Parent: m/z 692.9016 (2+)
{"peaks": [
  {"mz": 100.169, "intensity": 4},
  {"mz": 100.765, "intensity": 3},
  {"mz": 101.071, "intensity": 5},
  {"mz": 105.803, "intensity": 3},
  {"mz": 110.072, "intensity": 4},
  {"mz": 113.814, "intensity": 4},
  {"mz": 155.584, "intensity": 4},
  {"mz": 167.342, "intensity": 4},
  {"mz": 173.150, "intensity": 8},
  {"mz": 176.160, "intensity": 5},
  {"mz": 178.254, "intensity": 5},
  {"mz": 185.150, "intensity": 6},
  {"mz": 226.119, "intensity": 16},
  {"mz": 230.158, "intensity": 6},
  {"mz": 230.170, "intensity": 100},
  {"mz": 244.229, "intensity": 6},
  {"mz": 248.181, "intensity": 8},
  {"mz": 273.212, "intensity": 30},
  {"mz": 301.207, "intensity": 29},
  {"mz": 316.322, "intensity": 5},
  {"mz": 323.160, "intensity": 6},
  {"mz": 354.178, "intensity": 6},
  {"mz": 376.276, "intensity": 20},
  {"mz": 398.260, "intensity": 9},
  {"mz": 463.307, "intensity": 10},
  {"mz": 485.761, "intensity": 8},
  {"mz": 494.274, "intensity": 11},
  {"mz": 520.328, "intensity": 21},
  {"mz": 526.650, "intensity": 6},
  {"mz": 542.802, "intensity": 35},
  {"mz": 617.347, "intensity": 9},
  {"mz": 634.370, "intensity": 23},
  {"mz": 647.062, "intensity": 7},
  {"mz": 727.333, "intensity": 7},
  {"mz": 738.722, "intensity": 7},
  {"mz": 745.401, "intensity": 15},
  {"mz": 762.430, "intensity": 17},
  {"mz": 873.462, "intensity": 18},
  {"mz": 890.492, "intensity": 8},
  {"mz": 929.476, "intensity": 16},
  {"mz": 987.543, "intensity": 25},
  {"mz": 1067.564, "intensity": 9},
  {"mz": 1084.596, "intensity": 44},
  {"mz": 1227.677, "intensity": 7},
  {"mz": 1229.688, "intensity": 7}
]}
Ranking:
* (tmt)-APPQQNGSK(tmt): 0.99
Error: +0.7 ppm | Share of listed intensity explained: 77% | Cleavages seen: 8 of 8 | Observed mass: 1383.789 Da | Order taken from the database: none
Peak identities: {"y1": 376.276, "y2": 463.307, "y3": 520.328, "y4": 634.370, "y5": 762.430, "y6": 890.492, "y7": 987.543, "y7 2+": 494.274, "y8": 1084.596, "y8 2+": 542.802, "b1": 301.207, "b2": 398.260, "y4-NH3": 617.347, "y5-NH3": 745.401, "y6-NH3": 873.462, "y7-NH3 2+": 485.761, "y8-NH3": 1067.564, "a1": 273.212, "internal-PQ": 226.119, "internal-PQQ": 354.178, "imm(Q)": 101.071, "whole tag": 230.170}

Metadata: Organism(s): Homo sapiens. Sample conditions: material: secretome (cell culture supernatant). Proteolytic enzyme: trypsin. Instrument = Q Exactive.